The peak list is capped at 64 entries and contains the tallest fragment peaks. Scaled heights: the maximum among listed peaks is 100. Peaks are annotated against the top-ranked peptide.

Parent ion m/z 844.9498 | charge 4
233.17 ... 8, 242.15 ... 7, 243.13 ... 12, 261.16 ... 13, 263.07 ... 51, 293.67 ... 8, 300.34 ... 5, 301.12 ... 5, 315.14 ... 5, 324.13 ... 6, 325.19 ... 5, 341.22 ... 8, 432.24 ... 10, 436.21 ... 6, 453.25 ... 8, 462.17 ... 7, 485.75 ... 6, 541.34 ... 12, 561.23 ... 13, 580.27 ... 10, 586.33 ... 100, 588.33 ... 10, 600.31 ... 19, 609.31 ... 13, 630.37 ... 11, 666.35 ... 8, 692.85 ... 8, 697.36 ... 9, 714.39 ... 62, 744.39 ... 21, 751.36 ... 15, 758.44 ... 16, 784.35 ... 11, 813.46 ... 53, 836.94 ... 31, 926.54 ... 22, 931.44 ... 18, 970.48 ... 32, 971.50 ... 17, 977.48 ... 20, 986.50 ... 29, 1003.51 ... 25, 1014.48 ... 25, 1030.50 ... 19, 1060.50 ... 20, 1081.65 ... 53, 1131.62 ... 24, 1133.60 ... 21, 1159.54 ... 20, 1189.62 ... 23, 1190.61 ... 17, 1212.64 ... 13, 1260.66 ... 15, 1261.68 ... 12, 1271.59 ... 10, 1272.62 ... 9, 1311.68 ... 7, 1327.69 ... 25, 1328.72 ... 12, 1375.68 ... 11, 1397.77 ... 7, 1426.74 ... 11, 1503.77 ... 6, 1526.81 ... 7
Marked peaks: 243.13 [b2] | 432.24 [y3] | 541.34 [y9^2] | 630.37 [y5] | 758.44 [y6] | 813.46 [y15^2] | 1081.65 [y9] | 1397.77 [y13] | 1526.81 [y14]
Candidate peptides:
- EIPTTKQEGEVPGANLSVEGTSAPLLQVVWAR - 0.90
PTMs: none
Calculated mass: 3375.7674 Da
Precursor error: +0.8 ppm
Intensity explained: 16%
Bonds covered: 8 of 31
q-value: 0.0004

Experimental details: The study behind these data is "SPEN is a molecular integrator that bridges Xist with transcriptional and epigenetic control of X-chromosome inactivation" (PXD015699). The biological material was derived from Mus musculus. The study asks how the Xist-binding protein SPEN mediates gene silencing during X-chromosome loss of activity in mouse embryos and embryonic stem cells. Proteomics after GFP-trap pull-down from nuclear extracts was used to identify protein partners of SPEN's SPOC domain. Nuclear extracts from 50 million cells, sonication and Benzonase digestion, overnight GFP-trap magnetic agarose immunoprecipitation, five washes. Sample details: material: nuclear extract; extract: GFP-trap immunoprecipitate. Proteolytic enzyme: trypsin. Spectra from Q Exactive HF-X, fragmentation method HCD.